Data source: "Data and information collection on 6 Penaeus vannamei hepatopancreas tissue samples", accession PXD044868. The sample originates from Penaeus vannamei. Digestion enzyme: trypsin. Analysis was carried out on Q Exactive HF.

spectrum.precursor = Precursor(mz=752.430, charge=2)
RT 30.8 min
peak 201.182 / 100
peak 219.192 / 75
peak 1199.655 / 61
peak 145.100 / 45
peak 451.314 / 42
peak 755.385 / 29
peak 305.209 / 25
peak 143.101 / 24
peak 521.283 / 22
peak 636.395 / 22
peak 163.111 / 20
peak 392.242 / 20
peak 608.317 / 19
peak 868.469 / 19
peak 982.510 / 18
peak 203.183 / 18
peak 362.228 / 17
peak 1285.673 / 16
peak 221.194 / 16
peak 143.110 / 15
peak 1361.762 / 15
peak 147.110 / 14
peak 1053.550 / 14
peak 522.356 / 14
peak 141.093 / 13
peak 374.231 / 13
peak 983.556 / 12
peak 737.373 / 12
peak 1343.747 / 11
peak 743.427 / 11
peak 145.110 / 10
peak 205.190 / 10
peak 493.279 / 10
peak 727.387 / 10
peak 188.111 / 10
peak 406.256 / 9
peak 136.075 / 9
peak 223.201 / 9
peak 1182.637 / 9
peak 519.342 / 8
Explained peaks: 451.314 [y1] | 522.356 [y2] | 636.395 [y3] | 392.242 [b1] | 521.283 [b2] | 608.317 [b3] | 755.385 [b4] | 868.469 [b5] | 982.510 [b6] | 1053.550 [b7] | 737.373 [b4-H2O] | 727.387 [a4] | 743.427 [p-H2O^2] | 305.209 [whole tag]
Proposed sequence: [+304.2054]-SESFINAK[+304.2054]
Certainty: near certain
Modified residues: an iTRAQ 8-plex tag on the N-terminus and an iTRAQ 8-plex tag on K8 | Molecular formula: C53[13C]14H110N16[15N]2O20 | Theoretical neutral mass: 1502.8554 Da | Cleavages seen: 7 of 7 | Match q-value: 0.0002